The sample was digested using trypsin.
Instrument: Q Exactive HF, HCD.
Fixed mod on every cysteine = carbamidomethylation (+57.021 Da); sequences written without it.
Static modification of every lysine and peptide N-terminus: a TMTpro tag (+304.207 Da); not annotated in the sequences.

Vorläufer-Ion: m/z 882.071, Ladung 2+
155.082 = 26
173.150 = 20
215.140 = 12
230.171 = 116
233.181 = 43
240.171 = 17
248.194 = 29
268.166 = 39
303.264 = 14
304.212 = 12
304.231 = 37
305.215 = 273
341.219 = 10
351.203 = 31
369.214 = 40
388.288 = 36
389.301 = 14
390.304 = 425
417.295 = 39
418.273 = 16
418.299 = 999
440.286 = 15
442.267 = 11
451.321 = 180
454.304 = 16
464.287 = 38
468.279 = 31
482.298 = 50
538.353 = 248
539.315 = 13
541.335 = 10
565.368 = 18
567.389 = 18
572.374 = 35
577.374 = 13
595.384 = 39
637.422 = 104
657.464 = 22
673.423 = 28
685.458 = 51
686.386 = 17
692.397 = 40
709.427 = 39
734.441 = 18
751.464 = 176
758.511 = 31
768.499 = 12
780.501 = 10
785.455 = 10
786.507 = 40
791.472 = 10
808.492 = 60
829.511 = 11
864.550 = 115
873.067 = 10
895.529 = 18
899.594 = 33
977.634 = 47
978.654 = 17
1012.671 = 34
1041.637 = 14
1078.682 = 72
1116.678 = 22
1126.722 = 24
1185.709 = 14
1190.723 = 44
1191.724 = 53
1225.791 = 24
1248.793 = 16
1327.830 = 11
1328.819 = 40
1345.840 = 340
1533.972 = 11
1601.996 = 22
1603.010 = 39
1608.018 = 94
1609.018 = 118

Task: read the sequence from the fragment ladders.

The precursor m/z of 882.071 at charge 2+ translates to a neutral mass of 1762.127 Da.

y ions: C-terminus first, starting mass water plus a proton (19.018):
y1 451.321: +432.303 = K(+304.21)
y2 538.353: +87.032 = S
y3 637.422: +99.069 = V
y4 751.464: +114.042 = N
y5 864.550: +113.086 = L/I
y6 977.634: +113.084 = L/I
y7 1078.682: +101.048 = T
y9 1248.793: +170.111 = a gap (could be A + V, or G + L/I, in either order)
y10 1345.840: +97.047 = P
Subtracting the last y ion from MH+: 417.29 = L/I with the terminal +304.21

b fragments, read from the N-terminus, starting with one proton (1.007):
b1 418.299: +417.292 = L/I with the terminal +304.21
b3 572.374: +154.075 = a gap (could be G + P, in either order)
b4 685.458: +113.084 = L/I
b5 786.507: +101.049 = T
b6 899.594: +113.087 = L/I
b7 1012.671: +113.077 = L/I
b8 1126.722: +114.051 = N
b9 1225.791: +99.069 = V
Subtracting water and the last b ion from MH+: 519.33 = a gap (could be K(+304.21) + S, in either order)

b 572.374 plus y 1248.793 differs from the neutral mass plus two protons by 57.02 = G

The assignment is IPGITLLNVSK, and calculation gives its mass as 1762.121 Da. The masses do not tell L from I, so that choice is not read from the ladders.

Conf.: confident
Peak identities:
m/z 155.082: int(PG)
m/z 215.140: int(IT)
m/z 268.166: int(PGI)
m/z 305.215: cleaved tag
m/z 341.219: int(LLN)
m/z 369.214: int(PGIT)
m/z 390.304: a1
m/z 418.299: b1
m/z 440.286: int(LLNV)
m/z 442.267: int(TLLN)
m/z 451.321: y1
m/z 482.298: int(PGITL)
m/z 538.353: y2
m/z 572.374: b3
m/z 595.384: int(PGITLL)
m/z 637.422: y3
m/z 657.464: a4
m/z 673.423: y10^2
m/z 685.458: b4
m/z 734.441: y4-NH3
m/z 751.464: y4
m/z 758.511: a5
m/z 768.499: b5-H2O
m/z 786.507: b5
m/z 864.550: y5
m/z 873.067: prec-H2O^2
m/z 899.594: b6
m/z 977.634: y6
m/z 1012.671: b7
m/z 1078.682: y7
m/z 1126.722: b8
m/z 1225.791: b9
m/z 1248.793: y9
m/z 1327.830: y10-H2O
m/z 1328.819: y10-NH3
m/z 1345.840: y10